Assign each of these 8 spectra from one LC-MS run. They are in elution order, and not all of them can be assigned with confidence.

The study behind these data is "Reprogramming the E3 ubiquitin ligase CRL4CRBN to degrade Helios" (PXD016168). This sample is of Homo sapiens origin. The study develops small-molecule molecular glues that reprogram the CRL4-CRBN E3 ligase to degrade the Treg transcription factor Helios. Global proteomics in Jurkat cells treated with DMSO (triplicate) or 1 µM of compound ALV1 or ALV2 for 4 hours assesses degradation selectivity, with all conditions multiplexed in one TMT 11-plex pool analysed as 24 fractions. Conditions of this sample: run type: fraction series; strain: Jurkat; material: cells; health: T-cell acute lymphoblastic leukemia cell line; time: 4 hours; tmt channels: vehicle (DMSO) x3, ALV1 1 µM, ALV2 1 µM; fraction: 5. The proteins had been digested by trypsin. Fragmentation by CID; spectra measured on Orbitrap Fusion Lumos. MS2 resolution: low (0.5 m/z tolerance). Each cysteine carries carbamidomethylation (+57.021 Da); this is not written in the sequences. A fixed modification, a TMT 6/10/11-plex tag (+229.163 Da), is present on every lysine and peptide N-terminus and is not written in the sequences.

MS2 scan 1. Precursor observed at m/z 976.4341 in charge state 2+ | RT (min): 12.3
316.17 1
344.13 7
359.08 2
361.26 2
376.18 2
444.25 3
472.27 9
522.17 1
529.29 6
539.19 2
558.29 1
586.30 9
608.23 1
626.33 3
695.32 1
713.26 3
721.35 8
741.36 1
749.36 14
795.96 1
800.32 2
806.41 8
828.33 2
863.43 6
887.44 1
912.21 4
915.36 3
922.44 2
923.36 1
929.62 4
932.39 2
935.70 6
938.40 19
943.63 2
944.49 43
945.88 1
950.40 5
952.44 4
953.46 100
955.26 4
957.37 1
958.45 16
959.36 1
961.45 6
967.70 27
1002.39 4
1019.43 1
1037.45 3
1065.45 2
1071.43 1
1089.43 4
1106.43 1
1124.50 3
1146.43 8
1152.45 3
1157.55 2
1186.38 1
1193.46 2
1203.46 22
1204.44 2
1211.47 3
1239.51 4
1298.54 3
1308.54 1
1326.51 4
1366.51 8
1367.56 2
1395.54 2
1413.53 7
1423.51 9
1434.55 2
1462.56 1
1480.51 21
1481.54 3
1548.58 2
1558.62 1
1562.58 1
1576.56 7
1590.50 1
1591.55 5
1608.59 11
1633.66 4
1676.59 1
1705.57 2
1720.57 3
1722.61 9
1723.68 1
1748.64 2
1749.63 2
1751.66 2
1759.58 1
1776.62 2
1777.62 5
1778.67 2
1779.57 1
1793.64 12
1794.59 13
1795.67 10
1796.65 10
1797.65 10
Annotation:
p-H2O^2	967.70
y13	1203.46
y16	1480.51
b5	749.36
y17	1608.59
b2	472.27
b4	586.30
y15	1423.51
y12	1146.43
y14	1366.51
b6	806.41
a5	721.35
b14	1576.56
b1	344.13
b13	1413.53
b7	863.43
b3	529.29
b8	950.40
y17-NH3	1591.55
b17	1777.62
y10	1002.39
b12	1326.51
y11	1089.43
b15	1633.66
b9	1037.45
a2	444.25
b11	1211.47
b10	1124.50
y16 M+1	1481.54
a12	1298.54
b16	1720.57
y9	915.36
y6	626.33
b13-H2O	1395.54
a17	1749.63
y13 M+1	1204.44
a14	1548.58
b17 M+1	1778.67
y5	539.19
y14 M+1	1367.56
y8	828.33
y4	376.18
Proposed sequence: NQGGYGGSSSSS[+27.9949]SYGSGR
Estimated probability: 0.40
Close rivals: NQGGYGGSSSS[+27.9949]SSYGSGR, probability 0.35; NQGGYGGSSS[+27.9949]SSSYGSGR, probability 0.10
Same sequence; the site is what is uncertain.

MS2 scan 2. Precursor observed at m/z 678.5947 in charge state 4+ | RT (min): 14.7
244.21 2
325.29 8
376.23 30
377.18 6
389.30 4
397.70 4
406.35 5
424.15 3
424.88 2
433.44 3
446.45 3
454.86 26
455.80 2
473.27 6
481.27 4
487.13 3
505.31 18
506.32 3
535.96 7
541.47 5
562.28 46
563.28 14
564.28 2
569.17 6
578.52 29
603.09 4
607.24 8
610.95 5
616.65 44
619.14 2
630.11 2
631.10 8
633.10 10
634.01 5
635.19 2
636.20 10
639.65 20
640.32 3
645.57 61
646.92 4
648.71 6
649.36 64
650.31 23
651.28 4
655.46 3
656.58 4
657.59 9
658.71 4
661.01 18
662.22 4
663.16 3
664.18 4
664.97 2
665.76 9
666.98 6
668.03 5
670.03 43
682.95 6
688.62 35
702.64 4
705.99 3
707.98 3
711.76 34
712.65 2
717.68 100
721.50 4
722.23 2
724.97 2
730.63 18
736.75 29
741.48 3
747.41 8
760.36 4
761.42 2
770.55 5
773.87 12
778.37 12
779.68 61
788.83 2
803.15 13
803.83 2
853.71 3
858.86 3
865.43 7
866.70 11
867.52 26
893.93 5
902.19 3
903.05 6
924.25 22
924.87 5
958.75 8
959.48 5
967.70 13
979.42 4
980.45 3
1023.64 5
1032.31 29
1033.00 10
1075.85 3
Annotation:
b16^3	717.68
y4	649.36
b14^3	645.57
b18^3	779.68
y3	562.28
b13^3	616.65
b15^3	688.62
y1	376.23
b12^3	578.52
b15^2	1032.31
b6^2	454.86
y4 M+1	650.31
b13^2	924.25
y2	505.31
y3 M+1	563.28
b11^2	803.15
b14^2	967.70
y5	778.37
y9^2	636.20
y4^2	325.29
y6	865.43
y1 M+1	377.18
y7	979.42
y2 M+1	506.32
Proposed sequence: RGPPRN[+0.9840]YQQNYQNSESGEK
Estimated probability: 0.60
Close rivals: RGPPRNYQQN[+0.9840]YQNSESGEK, probability 0.10; RGPPR[+0.9840]NYQQNYQNSESGEK, probability 0.05; RGPPRNYQ[+0.9840]QNYQNSESGEK, probability 0.05
Same sequence; the site is what is uncertain.

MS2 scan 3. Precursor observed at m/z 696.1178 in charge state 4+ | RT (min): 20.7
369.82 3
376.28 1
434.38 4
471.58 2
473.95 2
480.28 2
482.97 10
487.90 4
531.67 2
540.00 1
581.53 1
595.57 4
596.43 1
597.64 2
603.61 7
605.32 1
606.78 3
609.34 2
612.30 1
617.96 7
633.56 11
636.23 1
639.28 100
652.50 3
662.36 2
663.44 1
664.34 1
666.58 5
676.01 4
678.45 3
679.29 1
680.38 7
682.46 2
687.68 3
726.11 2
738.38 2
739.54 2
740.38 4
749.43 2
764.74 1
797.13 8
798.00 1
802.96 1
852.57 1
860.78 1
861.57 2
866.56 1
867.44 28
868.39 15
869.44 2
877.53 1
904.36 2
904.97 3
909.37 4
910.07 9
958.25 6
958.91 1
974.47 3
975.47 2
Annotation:
y13^3	639.28
b5	867.44
b5 M+1	868.39
b6^2	482.97
y10^2	797.13
y13^2	958.25
y8^2	666.58
b5^2	434.38
y7	974.47
b9^2	652.50
b4^2	369.82
b4	738.38
y7 M+1	975.47
y5	749.43
Proposed sequence: LHEEEPPQNM[+15.9949]KPQSGNDK
Estimated probability: 0.99
Precursor mass error: +1.8 ppm
Residues whose order the peaks leave open: L1-E4, P7-Q8, P12-Q13, S14-K18

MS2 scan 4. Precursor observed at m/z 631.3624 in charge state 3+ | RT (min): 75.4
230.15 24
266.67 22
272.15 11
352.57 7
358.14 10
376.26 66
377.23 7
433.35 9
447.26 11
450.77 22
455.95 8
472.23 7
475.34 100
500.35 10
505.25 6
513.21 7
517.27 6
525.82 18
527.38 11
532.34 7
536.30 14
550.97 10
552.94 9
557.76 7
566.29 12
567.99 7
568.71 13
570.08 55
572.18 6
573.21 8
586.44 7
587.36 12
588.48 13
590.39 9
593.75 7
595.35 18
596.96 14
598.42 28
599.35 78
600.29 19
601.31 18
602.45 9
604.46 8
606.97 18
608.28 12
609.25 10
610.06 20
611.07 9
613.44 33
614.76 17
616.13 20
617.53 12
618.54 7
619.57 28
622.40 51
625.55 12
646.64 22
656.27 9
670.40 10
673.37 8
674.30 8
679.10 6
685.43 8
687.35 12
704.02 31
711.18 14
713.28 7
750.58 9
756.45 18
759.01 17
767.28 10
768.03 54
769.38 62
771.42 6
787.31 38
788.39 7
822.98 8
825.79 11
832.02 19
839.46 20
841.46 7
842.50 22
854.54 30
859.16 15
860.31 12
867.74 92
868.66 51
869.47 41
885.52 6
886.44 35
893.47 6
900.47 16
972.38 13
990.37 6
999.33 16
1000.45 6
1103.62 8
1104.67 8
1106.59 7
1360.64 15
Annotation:
y1	376.26
y11^2	768.03
y2^2	266.67
b5	842.50
y7^2	525.82
b11^2 or y11-H2O^2	759.01
b10	1360.64
y4-NH3	687.35
p-H2O^3	625.55
b1	358.14
y8^2	590.39
y1 M+1	377.23
b4	713.28
y2	532.34
y6-H2O	885.52
Proposed sequence: QIEIQ[+0.9840]FAQGDRK
Estimated probability: 0.90
Precursor mass error: +4.5 ppm
Residues whose order the peaks leave open: I2-I4, F6-D10

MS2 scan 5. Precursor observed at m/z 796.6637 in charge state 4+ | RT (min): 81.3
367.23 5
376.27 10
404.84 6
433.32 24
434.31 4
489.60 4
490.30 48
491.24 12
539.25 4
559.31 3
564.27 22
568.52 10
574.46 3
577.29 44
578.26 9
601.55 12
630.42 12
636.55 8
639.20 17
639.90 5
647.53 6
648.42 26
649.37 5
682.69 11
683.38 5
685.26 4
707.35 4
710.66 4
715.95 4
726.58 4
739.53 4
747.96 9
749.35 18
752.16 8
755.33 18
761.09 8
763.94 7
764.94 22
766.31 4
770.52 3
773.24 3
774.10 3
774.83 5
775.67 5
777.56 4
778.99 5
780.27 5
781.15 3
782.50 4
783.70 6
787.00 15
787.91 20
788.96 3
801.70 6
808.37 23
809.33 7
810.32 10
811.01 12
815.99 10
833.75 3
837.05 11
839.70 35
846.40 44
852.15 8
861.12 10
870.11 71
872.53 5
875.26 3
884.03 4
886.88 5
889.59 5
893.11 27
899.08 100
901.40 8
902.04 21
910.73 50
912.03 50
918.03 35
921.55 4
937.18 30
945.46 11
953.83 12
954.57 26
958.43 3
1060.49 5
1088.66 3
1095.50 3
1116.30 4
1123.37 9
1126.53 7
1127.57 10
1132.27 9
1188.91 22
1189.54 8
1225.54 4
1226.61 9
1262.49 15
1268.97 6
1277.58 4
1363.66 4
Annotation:
b24^3	899.08
b23^3	870.11
b15^2	910.73
y3	490.30
b22^3	846.40
y4	577.29
b25^3	918.03
b26^3	937.18
y5	648.42
y2	433.32
y6	808.37
b21^2	1188.91
b3	564.27
b20^3	755.33
y3 M+1	491.24
b16-NH3^2 or b16-H2O^2	945.46
b14^2	861.12
y1	376.27
b13^2	810.32
y4 M+1	578.26
b20^2	1132.27
b12^2	761.09
b14-H2O^2	852.15
b16^3	636.55
y6 M+1	809.33
y11	1277.58
y7	921.55
y2 M+1	434.31
y4-H2O	559.31
b19^2	1088.66
Proposed sequence: T[-18.0106]NHIGHTGYLNTVTVSPDGSLCASGGK
Estimated probability: 0.50
Close rivals: TNHIGHT[-18.0106]GYLNTVTVSPDGSLCASGGK, probability 0.20; TNHIGHTGYLNT[-18.0106]VTVSPDGSLCASGGK, probability 0.10
Same sequence; the site is what is uncertain.

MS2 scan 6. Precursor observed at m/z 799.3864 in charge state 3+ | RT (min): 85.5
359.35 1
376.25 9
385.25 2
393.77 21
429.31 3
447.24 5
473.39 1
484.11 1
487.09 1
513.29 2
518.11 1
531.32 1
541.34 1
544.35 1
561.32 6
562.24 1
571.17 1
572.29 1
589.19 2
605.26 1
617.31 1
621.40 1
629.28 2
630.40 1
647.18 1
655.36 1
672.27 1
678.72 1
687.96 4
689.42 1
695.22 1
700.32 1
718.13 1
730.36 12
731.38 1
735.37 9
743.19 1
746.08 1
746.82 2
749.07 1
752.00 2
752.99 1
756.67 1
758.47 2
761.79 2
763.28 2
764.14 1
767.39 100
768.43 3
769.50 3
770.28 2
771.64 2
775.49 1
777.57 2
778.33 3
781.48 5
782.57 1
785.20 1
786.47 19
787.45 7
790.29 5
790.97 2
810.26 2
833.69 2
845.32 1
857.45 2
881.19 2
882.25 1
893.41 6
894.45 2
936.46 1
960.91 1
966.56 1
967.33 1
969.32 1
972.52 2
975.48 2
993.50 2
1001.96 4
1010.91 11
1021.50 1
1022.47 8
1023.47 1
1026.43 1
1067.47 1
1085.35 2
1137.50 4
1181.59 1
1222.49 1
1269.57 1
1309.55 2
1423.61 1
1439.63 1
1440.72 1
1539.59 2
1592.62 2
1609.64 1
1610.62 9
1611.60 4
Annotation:
y5^2	393.77
y5	786.47
b4	730.36
b16^2	1010.91
b12	1610.62
y1	376.25
b6	1022.47
y5 M+1	787.45
b5	893.41
y3	561.32
y2	447.24
b7	1137.50
b16-H2O^2	1001.96
y11^2	687.96
b12 M+1	1611.60
b11	1539.59
b5 M+1	894.45
b4 M+1	731.38
y3 M+1	562.24
b6 M+1	1023.47
Proposed sequence: WSNIYEDN[+0.9840]GDDAPQNAK
Estimated probability: 0.95
Precursor mass error: +1.7 ppm
Residues whose order the peaks leave open: W1-I4, N8-D11, P13-Q14

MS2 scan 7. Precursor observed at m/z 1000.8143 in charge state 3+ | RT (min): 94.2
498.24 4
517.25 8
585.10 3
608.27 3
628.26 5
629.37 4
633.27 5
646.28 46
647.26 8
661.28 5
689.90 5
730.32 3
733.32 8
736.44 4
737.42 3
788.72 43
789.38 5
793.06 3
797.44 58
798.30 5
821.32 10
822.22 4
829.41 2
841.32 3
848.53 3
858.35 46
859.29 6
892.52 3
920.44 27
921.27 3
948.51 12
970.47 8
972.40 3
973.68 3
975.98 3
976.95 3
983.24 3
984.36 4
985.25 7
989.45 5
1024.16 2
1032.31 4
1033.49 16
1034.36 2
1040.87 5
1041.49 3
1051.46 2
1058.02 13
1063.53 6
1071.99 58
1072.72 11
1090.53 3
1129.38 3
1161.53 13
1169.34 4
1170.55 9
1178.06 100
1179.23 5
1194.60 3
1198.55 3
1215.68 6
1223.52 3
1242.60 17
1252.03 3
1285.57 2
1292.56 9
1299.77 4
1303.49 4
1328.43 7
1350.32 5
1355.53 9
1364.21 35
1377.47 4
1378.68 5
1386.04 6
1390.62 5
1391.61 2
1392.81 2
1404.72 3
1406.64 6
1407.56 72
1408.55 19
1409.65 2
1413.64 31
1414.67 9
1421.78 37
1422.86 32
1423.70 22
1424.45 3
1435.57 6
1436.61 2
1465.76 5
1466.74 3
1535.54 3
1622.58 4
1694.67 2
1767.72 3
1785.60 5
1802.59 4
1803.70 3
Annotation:
b16^2	1178.06
b10	1407.56
y11^2	797.44
b14^2	1071.99
y7	858.35
y5	646.28
b19^2	1364.21
b20^2	1413.64
b6 or y13^2	920.44
b10 M+1	1408.55
b17^2	1242.60
b7	1033.49
b8	1161.53
b5	821.32
b9	1292.56
y17^2	1170.55
b19-H2O^2 or b19-NH3^2	1355.53
y10^2	733.32
y4	517.25
y5 M+1	647.26
y7 M+1	859.29
y8	1215.68
y9	1378.68
b10-NH3	1390.62
y10	1465.76
b4	661.28
y5-H2O	628.26
b18^2	1299.77
b3	498.24
b5 M+1	822.22
y18^2	1252.03
y16^2	1090.53
b13-H2O	1767.72
y7-NH3	841.32
y10 M+1	1466.74
b10-NH3 M+1	1391.61
b7 M+1	1034.36
Proposed sequence: N[-17.0265]GNYCVLQMDQSYKPDENEVR
Estimated probability: 0.35
Close rivals: NGN[-17.0265]YCVLQMDQSYKPDENEVR, probability 0.35
Same sequence; the site is what is uncertain.

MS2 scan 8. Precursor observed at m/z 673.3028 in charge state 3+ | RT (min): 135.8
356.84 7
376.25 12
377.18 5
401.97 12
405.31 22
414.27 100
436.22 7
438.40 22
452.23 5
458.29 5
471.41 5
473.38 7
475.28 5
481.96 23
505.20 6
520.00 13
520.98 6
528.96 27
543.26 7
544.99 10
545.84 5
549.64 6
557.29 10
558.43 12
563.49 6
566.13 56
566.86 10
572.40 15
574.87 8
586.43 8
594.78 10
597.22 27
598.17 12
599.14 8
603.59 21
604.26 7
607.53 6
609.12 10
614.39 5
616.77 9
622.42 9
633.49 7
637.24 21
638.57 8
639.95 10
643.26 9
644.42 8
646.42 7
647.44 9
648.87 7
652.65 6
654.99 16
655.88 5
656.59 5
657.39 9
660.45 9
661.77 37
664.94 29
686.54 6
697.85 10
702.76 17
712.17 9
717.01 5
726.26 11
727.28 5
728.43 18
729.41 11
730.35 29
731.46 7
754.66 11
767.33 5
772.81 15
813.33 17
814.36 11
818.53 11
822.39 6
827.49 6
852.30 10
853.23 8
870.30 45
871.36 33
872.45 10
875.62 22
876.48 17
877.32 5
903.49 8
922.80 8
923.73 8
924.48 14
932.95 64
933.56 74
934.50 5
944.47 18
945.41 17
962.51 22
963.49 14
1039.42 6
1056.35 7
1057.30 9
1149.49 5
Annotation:
b8-H2O^2	566.13
y7	870.30
y4	597.22
y8^2	528.96
b7^2	481.96
b7	962.51
b9^2	603.59
b5	728.43
b7-H2O	944.47
y11^2	702.76
y6	813.33
y9^2	572.40
b7 M+1	963.49
y4 M+1	598.17
y5	726.26
y6 M+1	814.36
b5 M+1	729.41
b3	557.29
a4	586.43
b8^2	574.87
y8	1056.35
y8-NH3	1039.42
y5 M+1	727.28
b2	458.29
b4	614.39
Proposed sequence: LDVGNFSWGSECCTR[+0.9840]
Estimated probability: 0.50